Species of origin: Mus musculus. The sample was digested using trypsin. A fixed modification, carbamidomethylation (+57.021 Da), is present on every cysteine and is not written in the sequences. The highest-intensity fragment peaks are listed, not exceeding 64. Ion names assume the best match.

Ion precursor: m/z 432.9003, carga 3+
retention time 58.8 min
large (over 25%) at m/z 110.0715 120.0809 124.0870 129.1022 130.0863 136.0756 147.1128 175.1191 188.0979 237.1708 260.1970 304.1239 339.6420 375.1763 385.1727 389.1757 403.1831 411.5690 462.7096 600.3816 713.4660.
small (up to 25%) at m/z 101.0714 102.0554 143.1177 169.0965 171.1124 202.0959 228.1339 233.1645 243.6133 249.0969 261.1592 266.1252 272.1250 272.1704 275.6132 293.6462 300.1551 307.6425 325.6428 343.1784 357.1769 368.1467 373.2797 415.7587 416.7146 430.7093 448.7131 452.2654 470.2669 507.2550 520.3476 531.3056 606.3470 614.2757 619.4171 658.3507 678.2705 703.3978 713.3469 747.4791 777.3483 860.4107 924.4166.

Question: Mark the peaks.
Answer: 120.0809 -> F immonium | 147.1128 -> y1 | 129.1022 -> y1-H2O | 389.1757 -> b7 2+ | 130.0863 -> y1-NH3 | 110.0715 -> H immonium | 339.6420 -> b6 2+ | 304.1239 -> b5 2+ | 385.1727 -> b3-H2O | 462.7096 -> b8 2+ | 260.1970 -> y2 | 411.5690 -> parent-CH4SO 3+ | 403.1831 -> b3 | 777.3483 -> b7 | 233.1645 -> FL-CO internal | 924.4166 -> b8 | 520.3476 -> y4 | 747.4791 -> y7 | 171.1124 -> AV internal | 266.1252 -> b2 | 275.6132 -> b4 2+ | 860.4107 -> b8-CH4SO | 202.0959 -> b3 2+ | 143.1177 -> AV-CO internal | 261.1592 -> FL internal | 101.0714 -> Q immonium | 619.4171 -> y5 | 373.2797 -> y3 | 228.1339 -> GAV internal | 249.0969 -> b2-NH3 | 678.2705 -> b6 | 614.2757 -> b6-CH4SO | 713.3469 -> b7-CH4SO

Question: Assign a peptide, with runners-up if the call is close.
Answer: HQHM[+15.9949]GAVFLLK
Probability correct: 0.99
Also possible: none close